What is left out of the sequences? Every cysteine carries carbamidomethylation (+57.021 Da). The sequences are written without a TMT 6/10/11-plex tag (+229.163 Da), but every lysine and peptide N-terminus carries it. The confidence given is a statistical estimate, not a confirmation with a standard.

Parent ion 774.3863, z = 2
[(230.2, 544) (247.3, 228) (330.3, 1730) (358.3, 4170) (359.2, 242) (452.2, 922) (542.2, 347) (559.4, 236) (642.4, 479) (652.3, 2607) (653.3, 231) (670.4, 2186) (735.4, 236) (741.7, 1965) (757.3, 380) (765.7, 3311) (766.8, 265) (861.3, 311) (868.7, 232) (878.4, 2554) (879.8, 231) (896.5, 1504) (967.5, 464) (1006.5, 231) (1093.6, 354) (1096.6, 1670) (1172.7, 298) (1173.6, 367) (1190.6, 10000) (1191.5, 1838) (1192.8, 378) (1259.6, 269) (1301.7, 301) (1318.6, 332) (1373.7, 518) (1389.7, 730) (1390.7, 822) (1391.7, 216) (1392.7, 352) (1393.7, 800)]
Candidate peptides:
1) QPSQPEAEYNR (confidence 99%)
Modified residues: only the fixed ones | Precursor error: +0.1 ppm | Explained intensity: 80% | Cleavages seen: 9 of 10 | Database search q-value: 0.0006 | Protein match: Transmembrane 9 superfamily member (PAPYR_4064, A0ABQ8ULA8) | Protein positions: 188-198 | Measured neutral mass: 1546.758 Da
Ions assigned:
452.2: y3
652.3: y5
878.4: y7
1006.5: y8
1093.6: y9
1190.6: y10
358.3: b1
542.2: b3
670.4: b4
896.5: b6
967.5: b7
1096.6: b8
1259.6: b9
1373.7: b10
1172.7: y10-18
1173.6: y10-17
330.3: a1
642.4: a4
765.7: precursor-18^2
359.2: b1 isotope
1191.5: y10 isotope

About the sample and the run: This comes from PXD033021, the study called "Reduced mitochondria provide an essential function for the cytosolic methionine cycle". Species sampled: Paratrimastix pyriformis. Sample conditions: material: cells; tmt channels: differential centrifugation subcellular fractions (LOPIT). Protease used: trypsin. Recorded with CID fragmentation (instrument: Orbitrap Fusion). Fragments were measured at unit resolution, so match them within 0.5 m/z.